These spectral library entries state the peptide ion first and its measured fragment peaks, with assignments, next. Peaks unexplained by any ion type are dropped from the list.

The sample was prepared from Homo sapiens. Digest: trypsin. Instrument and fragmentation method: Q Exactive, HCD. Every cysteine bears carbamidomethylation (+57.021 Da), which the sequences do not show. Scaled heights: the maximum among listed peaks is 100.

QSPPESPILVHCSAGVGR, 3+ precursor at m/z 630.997
> 175.121=24 <y1>
> 188.106=13 <a2>
> 198.090=31 <b2-H2O>
> 199.075=13 <b2-NH3>
> 232.143=38 <y2>
> 422.202=29 <y8++>
> 526.944=19 <y15+++>
> 527.277=21 <y15+++ iso1>
> 559.300=100 <y16+++>
> 625.328=17 <parent-NH3+++>
> 633.350=29 <y12++>
> 676.868=29 <y13++>
> 706.339=48 <y7>
> 741.394=15 <y14++>
> 789.919=59 <y15++>
> 838.443=79 <y16++>
> 843.403=58 <y8>
> 931.505=24 <b9-H2O>
> 942.471=25 <y9>
> 1055.542=13 <y10>
> 1265.684=12 <y12>
Conf.: very strong